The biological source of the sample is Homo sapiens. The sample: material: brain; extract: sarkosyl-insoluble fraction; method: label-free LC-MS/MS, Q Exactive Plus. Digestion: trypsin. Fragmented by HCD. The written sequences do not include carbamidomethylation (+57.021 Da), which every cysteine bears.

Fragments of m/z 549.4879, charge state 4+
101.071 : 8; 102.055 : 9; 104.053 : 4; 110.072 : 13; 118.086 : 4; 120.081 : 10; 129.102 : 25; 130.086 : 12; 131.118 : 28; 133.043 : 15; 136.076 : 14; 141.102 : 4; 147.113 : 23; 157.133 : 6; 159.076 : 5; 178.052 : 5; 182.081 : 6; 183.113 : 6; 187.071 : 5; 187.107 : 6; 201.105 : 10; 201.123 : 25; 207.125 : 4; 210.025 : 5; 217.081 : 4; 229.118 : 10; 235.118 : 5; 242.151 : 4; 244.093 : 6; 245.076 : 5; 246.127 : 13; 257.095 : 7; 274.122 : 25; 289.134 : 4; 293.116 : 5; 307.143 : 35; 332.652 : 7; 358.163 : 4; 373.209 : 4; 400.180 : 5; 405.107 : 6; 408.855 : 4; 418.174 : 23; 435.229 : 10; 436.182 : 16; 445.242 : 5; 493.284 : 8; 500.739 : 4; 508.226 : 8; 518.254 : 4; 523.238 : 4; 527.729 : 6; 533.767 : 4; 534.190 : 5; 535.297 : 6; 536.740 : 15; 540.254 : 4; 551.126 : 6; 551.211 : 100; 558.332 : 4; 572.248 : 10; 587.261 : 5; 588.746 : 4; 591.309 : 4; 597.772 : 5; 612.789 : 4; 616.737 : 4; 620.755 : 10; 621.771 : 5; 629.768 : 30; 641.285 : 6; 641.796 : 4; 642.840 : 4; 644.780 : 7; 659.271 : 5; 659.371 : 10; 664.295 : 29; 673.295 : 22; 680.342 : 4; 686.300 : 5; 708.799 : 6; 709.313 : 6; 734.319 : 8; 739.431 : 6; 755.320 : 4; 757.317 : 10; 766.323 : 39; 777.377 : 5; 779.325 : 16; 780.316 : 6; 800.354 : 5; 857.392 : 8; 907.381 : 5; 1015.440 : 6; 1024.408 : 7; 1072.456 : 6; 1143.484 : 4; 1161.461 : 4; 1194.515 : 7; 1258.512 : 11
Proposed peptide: LCPHGRGFM(ox)TN(deam)GADIDECK, probability 0.85; LCP(ox)HGRGFMTN(deam)GADIDECK, probability 0.15
Chemical formula: C89H139N27O32S3 | Theoretical neutral mass: 2193.9242 Da | Matched intensity: 60% | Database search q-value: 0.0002 | Residues the ladder does not order: L1-C2, P3-H4, G5-M9
Peaks accounted for (best match): 147.113 is y1; 307.143 is y2; 436.182 is y3; 551.211 is y4; 664.295 is y5; 332.652 is y5^2+; 779.325 is y6; 907.381 is y8; 641.285 is y17^3+; 274.122 is b2; 508.226 is b4; 536.740 is b9^2+; 358.163 is b9^3+; 587.261 is b10^2+; 644.780 is b11^2+; 673.295 is b12^2+; 708.799 is b13^2+; 766.323 is b14^2+; 129.102 is y1-H2O; 130.086 is y1-NH3; 289.134 is y2-H2O; 418.174 is y3-H2O; 534.190 is y4-NH3; 527.729 is b9-H2O^2+; 757.317 is b14-H2O^2+; 246.127 is a2; 159.076 is int AD-CO; 187.071 is int AD; 201.123 is int DI-CO; 207.125 is int PH-CO; 217.081 is int TN(deam); 229.118 is int DI; 235.118 is int PH; 244.093 is int N(deam)GA; 245.076 is int DE; 405.107 is int DEC; 102.055 is imm E; 104.053 is imm M; 110.072 is imm H; 120.081 is imm F; 133.043 is imm C(cam)